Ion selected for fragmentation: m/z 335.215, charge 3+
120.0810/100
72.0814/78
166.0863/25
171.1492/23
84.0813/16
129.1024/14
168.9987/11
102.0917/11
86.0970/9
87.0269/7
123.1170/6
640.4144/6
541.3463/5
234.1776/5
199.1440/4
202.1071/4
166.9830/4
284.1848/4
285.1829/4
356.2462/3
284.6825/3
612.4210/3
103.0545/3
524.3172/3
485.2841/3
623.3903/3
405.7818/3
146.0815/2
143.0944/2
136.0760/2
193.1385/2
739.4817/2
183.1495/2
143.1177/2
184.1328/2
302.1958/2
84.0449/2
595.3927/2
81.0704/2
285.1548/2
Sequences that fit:
  VVKKVNAVF: 0.90
Modifications: none | Elemental formula: C48H82N12O11 | Monoisotopic mass: 1002.6226 Da | Matched intensity: 65% | Backbone bonds with an ion: 3 of 8 | From protein: Peroxisomal multifunctional enzyme type 2 (HSD17B4, P51659) | Protein's organism: Homo sapiens
Explained peaks: imm F (120.08), imm V (72.08), y1 (166.09), a2 (171.15), imm K-NH3 (84.08), b2 (199.14), b7 (739.48), VNA internal (285.15)

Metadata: Sample from Homo sapiens. The sample: material: kidney tumour tissue; clinical group: renal cell carcinoma; extract: HLA class I immunopeptides (W6/32 immunoprecipitation); fraction: 1. Keep in mind that nobody digested this sample with a protease before measuring it. Which instrument? Q Exactive HF.